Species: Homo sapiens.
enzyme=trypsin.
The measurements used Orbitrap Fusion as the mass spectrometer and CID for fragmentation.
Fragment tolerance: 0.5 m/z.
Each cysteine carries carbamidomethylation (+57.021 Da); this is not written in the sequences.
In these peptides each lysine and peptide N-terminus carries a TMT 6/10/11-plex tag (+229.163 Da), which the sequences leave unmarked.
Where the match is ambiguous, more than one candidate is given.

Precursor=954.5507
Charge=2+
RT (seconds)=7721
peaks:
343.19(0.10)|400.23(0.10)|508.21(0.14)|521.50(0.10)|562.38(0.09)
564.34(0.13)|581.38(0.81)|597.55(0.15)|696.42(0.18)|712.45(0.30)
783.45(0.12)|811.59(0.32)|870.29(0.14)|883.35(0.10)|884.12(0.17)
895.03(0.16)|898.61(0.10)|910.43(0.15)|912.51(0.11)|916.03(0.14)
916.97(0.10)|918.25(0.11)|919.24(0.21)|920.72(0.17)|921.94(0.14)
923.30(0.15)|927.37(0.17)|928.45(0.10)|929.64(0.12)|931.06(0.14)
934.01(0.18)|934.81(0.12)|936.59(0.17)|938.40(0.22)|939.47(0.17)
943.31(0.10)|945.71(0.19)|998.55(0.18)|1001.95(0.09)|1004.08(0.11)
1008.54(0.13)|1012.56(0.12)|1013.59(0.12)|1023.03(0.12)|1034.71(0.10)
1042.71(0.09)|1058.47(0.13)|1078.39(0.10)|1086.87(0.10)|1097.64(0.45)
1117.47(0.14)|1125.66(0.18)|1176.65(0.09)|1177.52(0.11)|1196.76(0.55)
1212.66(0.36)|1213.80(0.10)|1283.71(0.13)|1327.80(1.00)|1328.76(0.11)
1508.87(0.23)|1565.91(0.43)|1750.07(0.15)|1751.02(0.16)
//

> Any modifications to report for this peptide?
No, none.

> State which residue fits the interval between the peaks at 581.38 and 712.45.
They sit 131.07 apart, and that matches methionine (M) (residue mass 131.04).

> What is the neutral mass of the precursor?
It is 1907.087 Da, since (m/z − 1.00728) × 2 gives that value.

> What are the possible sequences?
LGPQASSQVVMPPLVR, 0.99

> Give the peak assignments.
343.19 is b1, 400.23 is b2, 564.34 is y5-NH3, 581.38 is y5, 696.42 is b5, 712.45 is y6, 783.45 is b6, 811.59 is y7, 910.43 is y8, 945.71 is parent-H2O²⁺, 998.55 is b8, 1097.64 is b9, 1125.66 is y10, 1196.76 is b10, 1212.66 is y11, 1213.80 is y11 13C, 1283.71 is y12, 1327.80 is b11, 1328.76 is b11 13C, 1508.87 is y14, 1565.91 is y15

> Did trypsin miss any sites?
No site was missed.